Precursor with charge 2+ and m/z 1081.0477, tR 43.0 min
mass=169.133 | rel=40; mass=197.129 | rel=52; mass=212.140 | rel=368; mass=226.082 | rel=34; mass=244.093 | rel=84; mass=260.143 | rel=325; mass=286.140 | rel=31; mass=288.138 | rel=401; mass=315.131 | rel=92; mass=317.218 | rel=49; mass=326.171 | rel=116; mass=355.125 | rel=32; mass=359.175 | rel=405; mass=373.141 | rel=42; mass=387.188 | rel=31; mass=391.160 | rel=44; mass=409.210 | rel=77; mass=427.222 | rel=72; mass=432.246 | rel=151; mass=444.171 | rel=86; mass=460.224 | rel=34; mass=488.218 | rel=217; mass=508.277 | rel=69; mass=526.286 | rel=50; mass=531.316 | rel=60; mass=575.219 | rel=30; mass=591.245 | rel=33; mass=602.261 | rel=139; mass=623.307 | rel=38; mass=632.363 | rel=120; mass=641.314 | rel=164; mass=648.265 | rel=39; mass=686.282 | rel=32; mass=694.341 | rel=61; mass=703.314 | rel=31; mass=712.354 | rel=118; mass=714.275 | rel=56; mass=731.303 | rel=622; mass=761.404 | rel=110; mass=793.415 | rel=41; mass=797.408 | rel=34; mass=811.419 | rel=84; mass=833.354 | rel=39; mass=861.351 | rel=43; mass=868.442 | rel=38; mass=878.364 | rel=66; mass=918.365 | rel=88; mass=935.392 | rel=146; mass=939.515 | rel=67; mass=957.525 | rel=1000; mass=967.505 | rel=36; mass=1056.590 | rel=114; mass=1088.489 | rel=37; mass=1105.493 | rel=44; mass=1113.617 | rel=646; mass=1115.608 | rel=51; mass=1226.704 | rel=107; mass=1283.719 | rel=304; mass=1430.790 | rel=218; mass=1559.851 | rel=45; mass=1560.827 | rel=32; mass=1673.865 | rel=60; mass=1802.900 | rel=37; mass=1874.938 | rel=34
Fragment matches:
ion	m/z
VP-CO internal	169.13
VP internal	197.13
EN-H2O internal	226.08
EN internal	244.09
a2	260.14
VDA internal	286.14
b2	288.14
AEN internal	315.13
y3	317.22
PVE internal	326.17
b3	359.18
TVDA internal	387.19
NEF internal	391.16
PVET internal	427.22
y4	432.25
AENE internal	444.17
a4	460.22
b4	488.22
PVETV internal	526.29
y5	531.32
b5	602.26
y6	632.36
PVETVD internal	641.31
b6-NH3	714.28
b6	731.30
y7	761.40
b7-NH3	861.35
b7	878.36
b8-NH3	918.37
b8	935.39
y9-H2O	939.52
y9	957.53
y10	1056.59
b10	1105.49
y11	1113.62
y12	1226.70
y13	1283.72
y14	1430.79
y16	1673.87
y17	1802.90
Proposed peptides:
1. (+57.02)-VMAENEFGIGVPVETVDAVK [more likely than not, 75%]

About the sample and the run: This one is from Sus scrofa domesticus. Sample details: material: decellularized heart extracellular matrix hydrogel. The sample was digested using trypsin. Fragmentation: HCD; instrument: Q Exactive HF.